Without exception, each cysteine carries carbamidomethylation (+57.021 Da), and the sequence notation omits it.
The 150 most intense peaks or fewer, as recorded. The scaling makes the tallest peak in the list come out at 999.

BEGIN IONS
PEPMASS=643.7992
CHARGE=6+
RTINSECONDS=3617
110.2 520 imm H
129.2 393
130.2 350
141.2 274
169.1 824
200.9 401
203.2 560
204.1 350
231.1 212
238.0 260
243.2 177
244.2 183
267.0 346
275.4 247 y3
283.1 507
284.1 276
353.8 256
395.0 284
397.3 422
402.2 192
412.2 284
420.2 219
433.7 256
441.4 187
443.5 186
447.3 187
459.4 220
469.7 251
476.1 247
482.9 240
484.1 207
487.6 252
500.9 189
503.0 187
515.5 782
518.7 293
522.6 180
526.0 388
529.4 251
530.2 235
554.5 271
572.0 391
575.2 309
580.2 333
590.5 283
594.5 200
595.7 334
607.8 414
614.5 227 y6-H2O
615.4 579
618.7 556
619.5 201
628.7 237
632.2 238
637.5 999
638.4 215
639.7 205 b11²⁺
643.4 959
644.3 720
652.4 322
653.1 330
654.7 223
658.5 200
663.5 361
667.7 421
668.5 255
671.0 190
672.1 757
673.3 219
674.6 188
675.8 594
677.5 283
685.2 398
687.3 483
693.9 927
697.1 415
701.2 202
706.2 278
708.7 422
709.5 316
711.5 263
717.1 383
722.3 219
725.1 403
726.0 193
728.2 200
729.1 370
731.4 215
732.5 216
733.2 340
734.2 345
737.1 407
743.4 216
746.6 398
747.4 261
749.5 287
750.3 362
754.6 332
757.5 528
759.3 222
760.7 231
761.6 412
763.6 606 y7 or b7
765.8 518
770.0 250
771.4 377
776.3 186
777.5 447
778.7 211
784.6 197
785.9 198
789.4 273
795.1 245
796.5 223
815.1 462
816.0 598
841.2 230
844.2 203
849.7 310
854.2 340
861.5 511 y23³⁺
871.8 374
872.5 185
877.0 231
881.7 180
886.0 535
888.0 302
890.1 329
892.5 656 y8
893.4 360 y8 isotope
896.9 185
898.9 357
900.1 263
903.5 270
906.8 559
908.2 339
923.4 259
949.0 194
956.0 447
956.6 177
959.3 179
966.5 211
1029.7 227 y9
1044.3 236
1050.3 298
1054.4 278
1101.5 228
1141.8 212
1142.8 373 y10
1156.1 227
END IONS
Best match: EGNEAVYRPTCHYAYHPANDAVLSLHEMWGNAGK
Match probability: 0.90
Calculated monoisotopic mass: 3856.7475 Da; Explained intensity: 8%; Measured neutral mass: 3856.752 Da; Order not fixed by the main ion series: E1-C11, H12-S24, E27-N31, A32-K34

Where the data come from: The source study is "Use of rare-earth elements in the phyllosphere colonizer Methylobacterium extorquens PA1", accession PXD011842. The sample is from Methylorubrum extorquens PA1. Experimental condition: strain: PA1; material: bacterial cells. The protease here was trypsin. MS2 spectra: HCD, acquired on Orbitrap Fusion. The fragment scans are low resolution (about ±0.5 m/z).